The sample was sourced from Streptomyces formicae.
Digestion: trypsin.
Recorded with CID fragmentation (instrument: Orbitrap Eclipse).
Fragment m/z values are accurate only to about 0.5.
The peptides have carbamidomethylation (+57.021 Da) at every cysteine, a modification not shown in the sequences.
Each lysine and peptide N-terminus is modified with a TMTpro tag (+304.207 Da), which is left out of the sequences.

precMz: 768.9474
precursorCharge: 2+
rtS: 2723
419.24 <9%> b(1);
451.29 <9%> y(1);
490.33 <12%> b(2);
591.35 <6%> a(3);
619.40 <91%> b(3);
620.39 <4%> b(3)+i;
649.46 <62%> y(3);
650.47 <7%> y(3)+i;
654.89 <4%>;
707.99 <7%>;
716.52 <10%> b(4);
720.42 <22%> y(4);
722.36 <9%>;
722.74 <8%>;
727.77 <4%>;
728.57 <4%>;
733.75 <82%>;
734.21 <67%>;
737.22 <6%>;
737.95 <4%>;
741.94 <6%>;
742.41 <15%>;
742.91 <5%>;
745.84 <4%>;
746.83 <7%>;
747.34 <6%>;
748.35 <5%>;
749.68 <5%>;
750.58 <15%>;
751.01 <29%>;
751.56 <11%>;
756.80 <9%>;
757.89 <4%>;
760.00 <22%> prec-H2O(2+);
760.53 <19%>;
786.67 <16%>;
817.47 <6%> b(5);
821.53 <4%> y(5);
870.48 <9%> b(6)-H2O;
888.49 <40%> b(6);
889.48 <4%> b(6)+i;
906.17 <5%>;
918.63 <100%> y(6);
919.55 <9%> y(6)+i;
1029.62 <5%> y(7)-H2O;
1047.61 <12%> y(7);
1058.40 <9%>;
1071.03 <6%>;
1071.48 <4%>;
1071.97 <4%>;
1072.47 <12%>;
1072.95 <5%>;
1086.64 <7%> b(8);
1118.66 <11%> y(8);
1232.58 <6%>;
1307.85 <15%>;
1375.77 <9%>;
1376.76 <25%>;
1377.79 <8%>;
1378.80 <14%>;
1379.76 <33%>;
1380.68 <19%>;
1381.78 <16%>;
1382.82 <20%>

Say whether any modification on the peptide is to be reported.
No, nothing to report.

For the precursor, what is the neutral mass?
It is 1535.880 Da, since (m/z − 1.00728) × 2 gives that value.

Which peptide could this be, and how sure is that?
NAEPTAPTK, probability 99%

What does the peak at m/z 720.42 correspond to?
m/z 720.42, ion y(4), the last 4 residues (APTK), charge 1+.

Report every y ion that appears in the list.
y1, y3, y4, y5, y6, y7 and y8.